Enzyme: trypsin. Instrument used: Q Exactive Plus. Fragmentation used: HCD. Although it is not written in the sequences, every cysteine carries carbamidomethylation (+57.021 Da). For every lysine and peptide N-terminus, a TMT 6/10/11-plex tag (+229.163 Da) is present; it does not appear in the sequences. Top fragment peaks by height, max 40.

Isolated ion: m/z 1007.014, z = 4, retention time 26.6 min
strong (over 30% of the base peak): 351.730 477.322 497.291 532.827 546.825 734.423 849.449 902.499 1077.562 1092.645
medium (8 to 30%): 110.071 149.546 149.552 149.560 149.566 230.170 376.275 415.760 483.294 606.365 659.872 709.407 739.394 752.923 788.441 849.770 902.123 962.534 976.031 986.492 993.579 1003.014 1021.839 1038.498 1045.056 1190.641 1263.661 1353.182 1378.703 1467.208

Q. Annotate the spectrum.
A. 376.275 (y1) | 477.322 (y2) | 606.365 (y3) | 734.423 (y4) | 849.449 (y5) | 962.534 (y6) | 1077.562 (y7) | 1190.641 (y8) | 1378.703 (y10) | 1467.208 (y24(2+)) | 351.730 (b2(2+)) | 415.760 (b3(2+)) | 993.579 (b4) | 497.291 (b4(2+)) | 1092.645 (b5) | 546.825 (b5(2+)) | 659.872 (b7(2+)) | 709.407 (b8(2+)) | 752.923 (b9(2+)) | 788.441 (b10(2+)) | 902.499 (b12(2+)) | 976.031 (b13(2+)) | 739.394 (b15(3+)) | 902.123 (b20(3+)) | 1021.839 (b23(3+)) | 110.071 (Imm-H) | 230.170 (tag ion)

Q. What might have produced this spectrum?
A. KDQYVPEVSALDFHQNSETGMLDIDQETK
Posterior probability: 99%
Other contenders: n/a

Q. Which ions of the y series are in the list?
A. y1, y2, y3, y4, y5, y6, y7, y8, y10 and y24.